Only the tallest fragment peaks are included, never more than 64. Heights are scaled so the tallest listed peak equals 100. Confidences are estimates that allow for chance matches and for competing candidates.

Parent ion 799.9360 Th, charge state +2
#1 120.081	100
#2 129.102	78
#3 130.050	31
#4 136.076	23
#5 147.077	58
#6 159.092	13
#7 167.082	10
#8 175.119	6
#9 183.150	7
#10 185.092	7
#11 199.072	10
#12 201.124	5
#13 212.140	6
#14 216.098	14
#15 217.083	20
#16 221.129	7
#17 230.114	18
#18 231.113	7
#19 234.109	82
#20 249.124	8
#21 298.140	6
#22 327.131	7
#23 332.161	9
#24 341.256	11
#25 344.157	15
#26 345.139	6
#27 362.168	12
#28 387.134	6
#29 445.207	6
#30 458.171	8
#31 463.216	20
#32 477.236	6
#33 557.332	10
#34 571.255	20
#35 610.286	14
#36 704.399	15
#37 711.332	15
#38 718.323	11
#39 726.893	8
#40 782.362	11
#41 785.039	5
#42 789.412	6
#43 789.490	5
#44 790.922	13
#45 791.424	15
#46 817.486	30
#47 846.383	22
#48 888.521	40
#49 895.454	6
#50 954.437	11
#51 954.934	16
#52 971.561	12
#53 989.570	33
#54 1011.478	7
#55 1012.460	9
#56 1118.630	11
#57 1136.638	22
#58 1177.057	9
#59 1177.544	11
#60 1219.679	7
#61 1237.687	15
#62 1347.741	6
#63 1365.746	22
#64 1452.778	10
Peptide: KIVTDFLATFTQSQ
Reliability: 99%
Could also be: nothing close
PTMs: none; Molecular formula: C73H115N17O23; Calculated mass: 1597.8352 Da; Explained intensity: 69%; Cleavages seen: 10 of 13; Species: Bombyx mori; Observed mass: 1597.857 Da; Order taken from the database: K1-V3, T4-D5
Ion assignments: Imm-F (120.08) | y1-NH3 (130.05) | y1 (147.08) | internal VT (201.12) | y2-H2O (216.10) | y2-NH3 (217.08) | internal TF-CO (221.13) | internal TQ (230.11) | internal TF-H2O (231.11) | y2 (234.11) | internal TF (249.12) | b3 (341.26) | y3-H2O (344.16) | y3-NH3 (345.14) | y3 (362.17) | y4-H2O (445.21) | y4 (463.22) | internal TDFL (477.24) | b5 (557.33) | y5 (610.29) | b6 (704.40) | y6 (711.33) | b13²⁺ (726.89) | a7 (789.49) | p-H2O²⁺ (790.92) | p-H2O²⁺ isotope (791.42) | b7 (817.49) | b8 (888.52) | y8 (895.45) | b9-H2O (971.56) | b9 (989.57) | b10-H2O (1118.63) | b10 (1136.64) | b11-H2O (1219.68) | b11 (1237.69) | b12-H2O (1347.74) | b12 (1365.75) | b13 (1452.78)

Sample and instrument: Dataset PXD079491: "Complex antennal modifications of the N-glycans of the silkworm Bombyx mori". This one is from Bombyx mori. Sample details: extract: HILIC glycopeptide enrichment, trypsin in-solution digest. Proteolysis: trypsin. Data were collected with HCD fragmentation on Q Exactive HF.